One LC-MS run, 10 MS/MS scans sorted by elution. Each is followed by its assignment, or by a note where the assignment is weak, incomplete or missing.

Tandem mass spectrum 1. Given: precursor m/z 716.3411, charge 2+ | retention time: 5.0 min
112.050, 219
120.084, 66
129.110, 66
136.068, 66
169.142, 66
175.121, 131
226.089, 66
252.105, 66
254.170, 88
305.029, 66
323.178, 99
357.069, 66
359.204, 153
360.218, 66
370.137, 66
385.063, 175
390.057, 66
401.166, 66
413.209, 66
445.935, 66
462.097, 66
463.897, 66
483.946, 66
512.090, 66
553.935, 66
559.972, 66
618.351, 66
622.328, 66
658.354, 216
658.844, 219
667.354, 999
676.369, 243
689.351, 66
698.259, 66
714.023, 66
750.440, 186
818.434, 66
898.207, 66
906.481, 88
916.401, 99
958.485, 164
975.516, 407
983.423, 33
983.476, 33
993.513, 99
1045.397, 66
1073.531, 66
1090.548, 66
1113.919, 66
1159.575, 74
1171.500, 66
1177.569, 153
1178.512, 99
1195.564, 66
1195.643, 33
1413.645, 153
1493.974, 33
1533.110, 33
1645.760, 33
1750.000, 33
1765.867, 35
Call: RPVYYVQS[+79.9663]PSR [high]; alternatively RPVYYVQSPS[+79.9663]R [very low]
Positional isomers that this scan does not fully resolve.
Theoretical neutral mass: 1430.6708 Da; Precursor mass error: -2.2 ppm; Cleavages seen: 5 of 10; Order not fixed by the main ion series: R1-P2, V3-Y4, Y5-Q7, P9-S10
Ions assigned (first sequence): 175.121 (y1) | 359.204 (y3) | 622.328 (internal PVYYV) | 667.354 (prec-H3PO4++) | 906.481 (b7) | 916.401 (y7) | 975.516 (b8-H3PO4) | 1159.575 (b10-H3PO4) | 1178.512 (y9)

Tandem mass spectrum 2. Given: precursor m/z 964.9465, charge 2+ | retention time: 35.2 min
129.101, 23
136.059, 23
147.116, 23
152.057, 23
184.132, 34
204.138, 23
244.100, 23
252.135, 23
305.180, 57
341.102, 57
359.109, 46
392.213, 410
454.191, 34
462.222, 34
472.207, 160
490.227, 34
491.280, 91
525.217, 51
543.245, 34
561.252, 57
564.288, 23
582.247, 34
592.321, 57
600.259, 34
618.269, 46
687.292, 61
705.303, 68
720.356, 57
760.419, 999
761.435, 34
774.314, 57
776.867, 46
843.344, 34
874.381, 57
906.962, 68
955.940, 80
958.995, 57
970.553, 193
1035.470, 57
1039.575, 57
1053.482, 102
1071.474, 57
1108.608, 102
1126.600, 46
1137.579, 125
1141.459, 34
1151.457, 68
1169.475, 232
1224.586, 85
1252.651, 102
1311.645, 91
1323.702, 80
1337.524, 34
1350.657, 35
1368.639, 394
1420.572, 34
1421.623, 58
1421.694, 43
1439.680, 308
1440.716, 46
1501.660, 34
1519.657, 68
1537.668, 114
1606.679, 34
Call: DSSSIAGSSS[+79.9663]PIPATVSTGK [high]; alternatively DSSSIAGSS[+79.9663]SPIPATVSTGK [very low]
Positional isomers that this scan does not fully resolve.
Theoretical neutral mass: 1927.8776 Da; Precursor mass error: +0.4 ppm; Cleavages seen: 11 of 19; Order not fixed by the main ion series: D1-I5, S9-S10, P11-I12, P13-A14, G19-K20
Ions assigned (first sequence): 129.101 (y1-H2O) | 204.138 (y2) | 305.180 (y3) | 392.213 (y4) | 472.207 (b5-H2O) | 491.280 (y5) | 543.245 (b6-H2O) | 561.252 (b6) | 592.321 (y6) | 600.259 (b7-H2O) | 618.269 (b7) | 687.292 (b8-H2O) | 705.303 (b8) | 720.356 (y15++) | 760.419 (y8) | 774.314 (b9-H2O) | 955.940 (prec-H2O++) | 970.553 (y10) | 1039.575 (y11-H3PO4) | 1071.474 (b12-H3PO4) | 1126.600 (y12-H3PO4) | 1151.457 (b12-H2O) | 1169.475 (b12) | 1224.586 (y12) | 1311.645 (y13) | 1350.657 (y14-H2O) | 1368.639 (y14) | 1420.572 (b15-H2O) | 1421.694 (y15-H2O) | 1439.680 (y15) | 1519.657 (b16-H2O) | 1537.668 (b16) | 1606.679 (b17-H2O)

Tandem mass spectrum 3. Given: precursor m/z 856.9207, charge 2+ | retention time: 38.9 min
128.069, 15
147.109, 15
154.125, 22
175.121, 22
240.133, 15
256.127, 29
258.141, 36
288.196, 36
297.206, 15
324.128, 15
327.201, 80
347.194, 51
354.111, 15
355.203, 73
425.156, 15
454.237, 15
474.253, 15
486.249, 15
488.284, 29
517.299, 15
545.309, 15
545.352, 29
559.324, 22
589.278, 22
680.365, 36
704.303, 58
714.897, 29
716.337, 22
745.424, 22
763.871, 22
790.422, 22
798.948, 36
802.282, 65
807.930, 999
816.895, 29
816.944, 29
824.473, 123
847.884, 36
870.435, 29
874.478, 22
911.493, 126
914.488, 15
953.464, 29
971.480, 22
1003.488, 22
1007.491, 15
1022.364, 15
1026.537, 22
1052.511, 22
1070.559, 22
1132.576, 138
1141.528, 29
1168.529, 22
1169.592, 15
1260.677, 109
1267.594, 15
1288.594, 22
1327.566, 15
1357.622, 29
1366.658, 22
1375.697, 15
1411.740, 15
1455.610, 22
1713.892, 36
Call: SVS[+79.9663]VKEEETVVVAEK [high]; alternatively S[+79.9663]VSVKEEETVVVAEK [very low]
Positional isomers that this scan does not fully resolve.
Theoretical neutral mass: 1711.8281 Da; Precursor mass error: -0.7 ppm; Cleavages seen: 8 of 14; Order not fixed by the main ion series: S1-V2, E8-V10, A13-K15
Ions assigned (first sequence): 256.127 (b3-H3PO4) | 258.141 (y2-H2O) | 347.194 (y3) | 354.111 (b3) | 355.203 (b4-H3PO4) | 680.365 (y12++) | 714.897 (y13-H3PO4++) | 763.871 (y13++) | 807.930 (prec-H3PO4++) | 870.435 (b8-H3PO4) | 874.478 (y8) | 971.480 (b9-H3PO4) | 1132.576 (y10) | 1168.529 (b10) | 1169.592 (b11-H3PO4) | 1260.677 (y11) | 1267.594 (b11) | 1366.658 (b12)

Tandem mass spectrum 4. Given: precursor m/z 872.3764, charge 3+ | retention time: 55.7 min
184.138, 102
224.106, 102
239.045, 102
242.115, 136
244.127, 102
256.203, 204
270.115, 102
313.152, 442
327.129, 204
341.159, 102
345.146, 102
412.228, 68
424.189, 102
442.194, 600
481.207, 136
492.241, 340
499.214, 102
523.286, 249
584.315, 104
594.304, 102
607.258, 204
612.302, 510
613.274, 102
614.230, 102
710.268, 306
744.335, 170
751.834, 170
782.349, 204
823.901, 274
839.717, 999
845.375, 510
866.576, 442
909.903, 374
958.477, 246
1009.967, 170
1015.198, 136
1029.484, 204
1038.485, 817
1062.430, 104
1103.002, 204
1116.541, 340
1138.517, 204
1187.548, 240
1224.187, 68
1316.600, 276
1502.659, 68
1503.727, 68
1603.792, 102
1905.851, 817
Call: T[+79.9663]ASAEGLSTNTGEEASAITHDETSR [low]; alternatively TAS[+79.9663]AEGLSTNTGEEASAITHDETSR [low]
Positional isomers that this scan does not fully resolve.
Source protein: Membrane steroid-binding protein 2 (MSBP2, Q9M2Z4); Species: Arabidopsis thaliana
Ions assigned (first sequence): 242.115 (b3-H3PO4) | 313.152 (b4-H3PO4) | 442.194 (b5-H3PO4) | 492.241 (y4) | 499.214 (b6-H3PO4) | 607.258 (y5) | 612.302 (b7-H3PO4) | 710.268 (b7) | 744.335 (y6) | 751.834 (y14++) | 839.717 (prec-H3PO4+++) | 845.375 (y7) | 909.903 (y17++) | 958.477 (y8) | 1009.967 (y19++) | 1029.484 (y9) | 1038.485 (y20++) | 1062.430 (b21++) | 1103.002 (y21++) | 1116.541 (y10) | 1138.517 (y22++) | 1187.548 (y11) | 1316.600 (y12) | 1502.659 (y14) | 1905.851 (y18)

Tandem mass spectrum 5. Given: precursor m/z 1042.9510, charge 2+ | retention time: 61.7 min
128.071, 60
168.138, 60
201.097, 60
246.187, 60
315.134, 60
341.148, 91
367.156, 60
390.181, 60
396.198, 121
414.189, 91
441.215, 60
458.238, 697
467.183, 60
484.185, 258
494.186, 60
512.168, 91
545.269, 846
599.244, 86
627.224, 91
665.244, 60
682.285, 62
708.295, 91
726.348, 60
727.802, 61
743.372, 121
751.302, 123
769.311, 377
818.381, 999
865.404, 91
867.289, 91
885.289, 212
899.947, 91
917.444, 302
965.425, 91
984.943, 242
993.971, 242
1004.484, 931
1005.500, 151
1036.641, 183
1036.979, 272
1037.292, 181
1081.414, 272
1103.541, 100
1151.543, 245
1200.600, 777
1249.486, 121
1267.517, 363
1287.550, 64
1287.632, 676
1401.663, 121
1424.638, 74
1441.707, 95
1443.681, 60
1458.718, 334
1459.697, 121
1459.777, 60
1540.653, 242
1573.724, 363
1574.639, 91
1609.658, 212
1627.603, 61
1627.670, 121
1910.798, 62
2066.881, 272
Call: S[+79.9663]TSGVDGNSPVSVC[+57.0215]ISPGER [low]; alternatively STS[+79.9663]GVDGNSPVSVC[+57.0215]ISPGER [low]; alternatively ST[+79.9663]SGVDGNSPVSVC[+57.0215]ISPGER [very low]
Positional isomers that this scan does not fully resolve.
Ions assigned (first sequence): 315.134 (b4-H3PO4) | 441.215 (y4-NH3) | 458.238 (y4) | 512.168 (b5) | 545.269 (y5) | 818.381 (y7) | 865.404 (y17++) | 867.289 (b9-H2O) | 885.289 (b9) | 917.444 (y8) | 993.971 (prec-H3PO4++) | 1004.484 (y9) | 1081.414 (b11) | 1103.541 (y10) | 1200.600 (y11) | 1249.486 (b13-H2O) | 1267.517 (b13) | 1287.632 (y12) | 1401.663 (y13) | 1458.718 (y14) | 1540.653 (b15) | 1573.724 (y15) | 1609.658 (b16-H2O) | 1627.670 (b16) | 1910.798 (b19)

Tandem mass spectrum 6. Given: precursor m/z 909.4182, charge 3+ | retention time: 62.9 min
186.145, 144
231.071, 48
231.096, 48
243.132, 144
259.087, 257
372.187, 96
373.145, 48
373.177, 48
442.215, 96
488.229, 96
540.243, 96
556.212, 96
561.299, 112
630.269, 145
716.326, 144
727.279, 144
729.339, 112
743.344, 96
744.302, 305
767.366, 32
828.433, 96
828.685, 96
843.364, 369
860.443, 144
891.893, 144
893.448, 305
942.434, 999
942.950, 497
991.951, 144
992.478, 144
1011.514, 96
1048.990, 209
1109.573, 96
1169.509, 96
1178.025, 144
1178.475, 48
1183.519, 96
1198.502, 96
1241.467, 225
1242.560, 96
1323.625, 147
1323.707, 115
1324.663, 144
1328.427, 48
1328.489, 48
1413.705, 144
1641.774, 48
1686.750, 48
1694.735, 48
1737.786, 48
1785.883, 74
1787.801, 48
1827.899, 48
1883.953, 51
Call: [+42.0106]-SIEEENVPTTVDSGAADTTVKS[+79.9663]PEK [high]
Theoretical neutral mass: 2725.2219 Da; Precursor mass error: +4.0 ppm; Cleavages seen: 6 of 24; Order not fixed by the main ion series: S1-I2, P8-T19, V20-K25
Ions assigned: 243.132 (b2) | 630.269 (b5) | 727.279 (b6-NH3) | 744.302 (b6) | 767.366 (y6) | 843.364 (b7) | 893.448 (y18-H3PO4++) | 942.434 (y18++) | 991.951 (y19++) | 1048.990 (y20++) | 1169.509 (y22-NH3++) | 1178.025 (y22++) | 1242.560 (y23++) | 1785.883 (y18-H3PO4)

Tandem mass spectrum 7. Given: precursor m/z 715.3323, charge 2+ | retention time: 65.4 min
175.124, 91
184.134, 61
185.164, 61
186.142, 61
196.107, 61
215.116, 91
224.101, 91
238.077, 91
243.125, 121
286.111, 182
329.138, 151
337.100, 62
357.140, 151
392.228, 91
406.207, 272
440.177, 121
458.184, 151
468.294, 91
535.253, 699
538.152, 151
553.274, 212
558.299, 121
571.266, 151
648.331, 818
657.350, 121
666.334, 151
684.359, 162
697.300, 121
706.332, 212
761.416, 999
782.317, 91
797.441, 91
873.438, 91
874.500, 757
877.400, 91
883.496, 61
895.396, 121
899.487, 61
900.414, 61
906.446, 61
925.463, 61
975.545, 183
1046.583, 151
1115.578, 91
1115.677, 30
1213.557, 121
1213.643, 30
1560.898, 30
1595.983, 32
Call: S[+79.9663]ESATLLIESSGR [low]; alternatively SES[+79.9663]ATLLIESSGR [low]
Positional isomers that this scan does not fully resolve.
Source protein: Mediator of RNA polymerase II transcription subunit 17 (MED17, F4K460); Species: Arabidopsis thaliana
Ions assigned (first sequence): 215.116 (y2-NH3) | 357.140 (b4-H3PO4) | 406.207 (y4) | 458.184 (b5-H3PO4) | 535.253 (y5) | 538.152 (b5-H2O) | 571.266 (b6-H3PO4) | 648.331 (y6) | 684.359 (b7-H3PO4) | 706.332 (prec-H2O++) | 761.416 (y7) | 797.441 (b8-H3PO4) | 874.500 (y8) | 877.400 (b8-H2O) | 975.545 (y9) | 1046.583 (y10)

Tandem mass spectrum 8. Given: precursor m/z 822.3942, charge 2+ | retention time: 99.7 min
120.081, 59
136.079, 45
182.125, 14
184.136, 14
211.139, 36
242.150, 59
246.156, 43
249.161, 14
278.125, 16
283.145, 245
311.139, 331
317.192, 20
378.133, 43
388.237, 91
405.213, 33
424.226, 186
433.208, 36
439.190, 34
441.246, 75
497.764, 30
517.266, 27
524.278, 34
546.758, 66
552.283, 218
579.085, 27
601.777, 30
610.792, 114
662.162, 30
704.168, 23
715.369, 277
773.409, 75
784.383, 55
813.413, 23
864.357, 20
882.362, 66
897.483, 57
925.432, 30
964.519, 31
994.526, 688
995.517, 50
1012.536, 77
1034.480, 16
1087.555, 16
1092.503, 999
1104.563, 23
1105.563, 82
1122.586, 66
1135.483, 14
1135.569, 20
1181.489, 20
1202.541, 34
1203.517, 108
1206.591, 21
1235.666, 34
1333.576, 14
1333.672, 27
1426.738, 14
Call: FYIQPLS[+79.9663]PTEAAAR [very high]
Theoretical neutral mass: 1642.7756 Da; Precursor mass error: -1.1 ppm; Cleavages seen: 9 of 13; Order not fixed by the main ion series: F1-Y2, P5-L6, P8-T9, A13-R14
Ions assigned: 120.081 (imm(F)) | 242.150 (internal IQ) | 246.156 (y2) | 283.145 (a2) | 311.139 (b2) | 317.192 (y3) | 388.237 (y4) | 405.213 (internal YIQ) | 424.226 (b3) | 497.764 (y10-H3PO4++) | 517.266 (y5) | 546.758 (y10++) | 552.283 (b4) | 601.777 (y11-H2O++) | 610.792 (y11++) | 715.369 (y7) | 773.409 (prec-H3PO4++) | 784.383 (y8-H3PO4) | 864.357 (y8-H2O) | 882.362 (y8) | 897.483 (y9-H3PO4) | 994.526 (y10-H3PO4) | 1092.503 (y10) | 1122.586 (y11-H3PO4) | 1202.541 (y11-H2O) | 1203.517 (y11-NH3) | 1235.666 (y12-H3PO4) | 1333.672 (y12)

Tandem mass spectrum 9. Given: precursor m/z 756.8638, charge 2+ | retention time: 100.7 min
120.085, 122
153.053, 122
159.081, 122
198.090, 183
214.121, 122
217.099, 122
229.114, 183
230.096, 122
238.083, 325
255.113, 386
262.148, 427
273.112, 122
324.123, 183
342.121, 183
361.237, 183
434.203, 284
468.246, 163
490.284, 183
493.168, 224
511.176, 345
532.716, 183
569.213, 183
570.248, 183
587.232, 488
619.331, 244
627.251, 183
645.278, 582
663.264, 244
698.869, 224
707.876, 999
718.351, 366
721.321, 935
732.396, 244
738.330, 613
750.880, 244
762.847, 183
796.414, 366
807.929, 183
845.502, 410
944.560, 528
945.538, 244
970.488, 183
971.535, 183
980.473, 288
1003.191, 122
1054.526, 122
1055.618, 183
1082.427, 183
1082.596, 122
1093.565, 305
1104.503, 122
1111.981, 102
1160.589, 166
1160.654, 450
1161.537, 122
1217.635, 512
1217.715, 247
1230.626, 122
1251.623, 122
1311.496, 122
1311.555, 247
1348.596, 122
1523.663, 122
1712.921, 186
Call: S[+79.9663]QGSEVLLEETIK [very high]
Theoretical neutral mass: 1511.7120 Da; Precursor mass error: +0.7 ppm; Cleavages seen: 6 of 12; Order not fixed by the main ion series: S1-G3, S4-E5, T11-K13
Ions assigned: 198.090 (b2-H3PO4) | 255.113 (b3-H3PO4) | 361.237 (y3) | 490.284 (y4) | 570.248 (b6-H3PO4) | 619.331 (y5) | 707.876 (prec-H3PO4++) | 796.414 (b8-H3PO4) | 845.502 (y7) | 944.560 (y8) | 1054.526 (b10-H3PO4) | 1055.618 (y9-H2O) | 1160.654 (y10) | 1348.596 (b12-H2O)

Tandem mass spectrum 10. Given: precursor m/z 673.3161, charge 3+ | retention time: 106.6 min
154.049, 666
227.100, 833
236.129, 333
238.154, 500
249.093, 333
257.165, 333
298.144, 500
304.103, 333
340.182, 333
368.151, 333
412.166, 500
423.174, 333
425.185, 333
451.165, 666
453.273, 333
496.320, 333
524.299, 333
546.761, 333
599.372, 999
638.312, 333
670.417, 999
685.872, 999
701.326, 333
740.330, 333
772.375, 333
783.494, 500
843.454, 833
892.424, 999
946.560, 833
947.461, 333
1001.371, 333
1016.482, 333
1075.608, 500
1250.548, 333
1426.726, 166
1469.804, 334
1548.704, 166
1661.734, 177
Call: SM[+15.9949]S[+79.9663]FVGTHEYLAPEIIK [high]; alternatively S[+79.9663]M[+15.9949]SFVGTHEYLAPEIIK [very low]
Positional isomers that this scan does not fully resolve.
Theoretical neutral mass: 2016.9268 Da; Precursor mass error: -0.2 ppm; Cleavages seen: 8 of 16; Order not fixed by the main ion series: S1-M2, S3-F4, G6-H8, P13-K17
Ions assigned (first sequence): 451.165 (b4-H3PO4) | 453.273 (internal PEII) | 599.372 (y5) | 670.417 (y6) | 685.872 (y12++) | 783.494 (y7) | 843.454 (y15-H3PO4++) | 892.424 (y15++) | 946.560 (y8) | 1075.608 (y9) | 1250.548 (b11-H3PO4) | 1469.804 (y13)

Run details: Sample source (organism): Arabidopsis thaliana. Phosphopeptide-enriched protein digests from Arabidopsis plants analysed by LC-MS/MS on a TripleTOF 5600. Digest: trypsin. The experiment used TripleTOF 5600 as its mass spectrometer.